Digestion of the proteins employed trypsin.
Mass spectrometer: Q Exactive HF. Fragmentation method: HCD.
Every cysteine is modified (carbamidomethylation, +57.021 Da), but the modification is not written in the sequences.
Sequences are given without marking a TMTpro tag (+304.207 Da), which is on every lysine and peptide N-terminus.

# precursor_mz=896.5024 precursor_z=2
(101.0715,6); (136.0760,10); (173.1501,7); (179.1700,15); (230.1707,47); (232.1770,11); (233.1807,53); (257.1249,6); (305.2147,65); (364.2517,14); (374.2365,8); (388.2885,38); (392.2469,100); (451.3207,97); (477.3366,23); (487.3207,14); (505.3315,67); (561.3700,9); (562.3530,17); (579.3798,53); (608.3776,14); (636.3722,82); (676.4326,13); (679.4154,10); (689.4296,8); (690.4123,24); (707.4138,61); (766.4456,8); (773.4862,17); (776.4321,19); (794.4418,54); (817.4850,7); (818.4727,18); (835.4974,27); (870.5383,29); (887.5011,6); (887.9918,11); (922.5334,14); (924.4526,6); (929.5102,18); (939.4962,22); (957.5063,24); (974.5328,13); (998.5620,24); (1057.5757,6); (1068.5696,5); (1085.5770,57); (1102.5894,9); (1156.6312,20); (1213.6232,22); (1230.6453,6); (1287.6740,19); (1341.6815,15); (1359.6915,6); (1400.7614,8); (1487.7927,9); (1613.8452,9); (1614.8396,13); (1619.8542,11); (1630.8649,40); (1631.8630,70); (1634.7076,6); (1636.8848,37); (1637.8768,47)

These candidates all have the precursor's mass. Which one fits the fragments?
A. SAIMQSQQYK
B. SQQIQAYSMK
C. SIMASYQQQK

It's C: SIMASYQQQK.

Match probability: 99%
Peak assignments:
101.07 immonium Q
136.08 immonium Y
257.12 int. QQ
305.21 whole tag
364.25 a1
392.25 b1
451.32 y1
477.34 a2
487.32 b2-H2O
505.33 b2
561.37 y2-H2O
562.35 y2-NH3
579.38 y2
608.38 a3
636.37 b3
679.42 a4
689.43 y3-H2O
690.41 y3-NH3
707.41 b4
766.45 a5
776.43 b5-H2O
794.44 b5
817.49 y4-H2O
818.47 y4-NH3
835.50 y4
887.50 precursor-H2O 2+
887.99 precursor-NH3 2+
929.51 a6
939.50 b6-H2O
957.51 b6
998.56 y5
1068.57 y6-NH3
1156.63 y7
1213.62 b8
1287.67 y8
1341.68 b9
1400.76 y9